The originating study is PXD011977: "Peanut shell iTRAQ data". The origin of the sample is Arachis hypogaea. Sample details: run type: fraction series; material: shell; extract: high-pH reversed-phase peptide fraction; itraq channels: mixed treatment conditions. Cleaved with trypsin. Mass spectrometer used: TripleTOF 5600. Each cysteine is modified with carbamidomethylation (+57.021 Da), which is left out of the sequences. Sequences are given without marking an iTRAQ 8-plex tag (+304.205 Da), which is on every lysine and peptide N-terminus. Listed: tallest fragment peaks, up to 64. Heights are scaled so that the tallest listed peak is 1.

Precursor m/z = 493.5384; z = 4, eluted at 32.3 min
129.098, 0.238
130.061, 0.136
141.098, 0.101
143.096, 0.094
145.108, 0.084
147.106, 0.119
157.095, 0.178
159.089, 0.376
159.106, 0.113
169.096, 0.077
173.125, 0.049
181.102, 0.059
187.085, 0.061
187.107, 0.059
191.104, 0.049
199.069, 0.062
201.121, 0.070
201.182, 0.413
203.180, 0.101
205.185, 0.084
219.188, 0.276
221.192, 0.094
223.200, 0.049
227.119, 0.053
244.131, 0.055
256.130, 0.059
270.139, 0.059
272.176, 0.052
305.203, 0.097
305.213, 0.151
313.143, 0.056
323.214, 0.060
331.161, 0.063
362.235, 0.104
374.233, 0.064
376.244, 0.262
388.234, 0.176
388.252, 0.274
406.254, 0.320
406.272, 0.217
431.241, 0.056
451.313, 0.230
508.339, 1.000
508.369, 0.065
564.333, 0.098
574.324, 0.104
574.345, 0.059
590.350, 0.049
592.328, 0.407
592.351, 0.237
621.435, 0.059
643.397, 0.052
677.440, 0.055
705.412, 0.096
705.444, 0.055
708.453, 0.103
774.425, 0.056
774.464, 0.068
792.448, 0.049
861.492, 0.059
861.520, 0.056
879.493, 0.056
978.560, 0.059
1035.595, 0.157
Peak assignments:
y1	451.313
y2	508.339
y3	621.435
y4	708.453
y9^2	590.350
b1	406.254
b2	592.328
b3	705.412
b4	792.448
b5	879.493
b6	978.560
b7	1035.595
y12-H2O^2	774.425
b2-H2O	574.324
b5-H2O	861.492
a3	677.440
internal SVG	244.131
internal SSVG	331.161
intact tag	305.213
Peptide call: TWISSVGVESIGK
Confidence: 99%
Elemental formula: C75[13C]14H147N21[15N]2O26
Calculated mass: 1970.1298 Da
From protein: Ribulose bisphosphate carboxylase/oxygenase activase, chloroplastic (Ahy_A02g007075, A0A445EBQ2)
Location: 353-365
Organism: Arachis hypogaea
Residues whose order the peaks leave open: V8-E9